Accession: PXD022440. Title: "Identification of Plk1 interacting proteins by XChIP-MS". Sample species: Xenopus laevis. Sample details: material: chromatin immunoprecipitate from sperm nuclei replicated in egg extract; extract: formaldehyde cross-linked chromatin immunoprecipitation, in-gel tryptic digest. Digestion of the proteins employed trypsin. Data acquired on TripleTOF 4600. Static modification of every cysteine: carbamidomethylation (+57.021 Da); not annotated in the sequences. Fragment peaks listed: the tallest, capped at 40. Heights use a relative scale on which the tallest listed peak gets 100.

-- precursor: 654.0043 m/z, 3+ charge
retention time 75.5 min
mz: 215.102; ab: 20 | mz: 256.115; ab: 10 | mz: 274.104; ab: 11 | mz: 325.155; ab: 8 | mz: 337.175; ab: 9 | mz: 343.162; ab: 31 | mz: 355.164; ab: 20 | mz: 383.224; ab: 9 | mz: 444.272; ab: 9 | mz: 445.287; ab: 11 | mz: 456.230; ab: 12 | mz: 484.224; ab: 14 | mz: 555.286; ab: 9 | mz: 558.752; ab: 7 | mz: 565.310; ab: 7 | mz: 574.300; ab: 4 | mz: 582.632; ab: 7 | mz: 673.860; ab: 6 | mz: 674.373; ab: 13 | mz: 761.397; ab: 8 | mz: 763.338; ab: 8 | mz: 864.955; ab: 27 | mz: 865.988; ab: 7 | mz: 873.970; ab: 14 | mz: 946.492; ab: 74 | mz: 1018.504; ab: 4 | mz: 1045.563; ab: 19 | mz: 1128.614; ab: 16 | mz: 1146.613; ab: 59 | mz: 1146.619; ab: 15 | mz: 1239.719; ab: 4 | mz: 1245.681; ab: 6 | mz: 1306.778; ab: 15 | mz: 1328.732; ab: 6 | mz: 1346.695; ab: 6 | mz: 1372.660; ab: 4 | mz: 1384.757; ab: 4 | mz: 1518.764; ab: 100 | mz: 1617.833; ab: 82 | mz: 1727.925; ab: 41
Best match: DVQVGDTVTVGECRPLSK
Estimated confidence: probable
Could also be: none found
PTMs: only the fixed ones
Chemical formula: C81H138N24O30S
Precursor error: +9.1 ppm
Share of listed intensity explained: 58%
Cleavages seen: 8 of 17
Measured neutral mass: 1958.991 Da
Order not fixed by the main ion series: D1-V2, G5-D6, G11-K18
Identified fragments:
215.102 → b(2)
274.104 → internal GDT
325.155 → b(3)-H2O
343.162 → b(3)
582.632 → y(16)+++
673.860 → y(12)++
946.492 → y(8)
1045.563 → y(9)
1146.613 → y(10)
1245.681 → y(11)
1346.695 → y(12)
1518.764 → y(14)
1617.833 → y(15)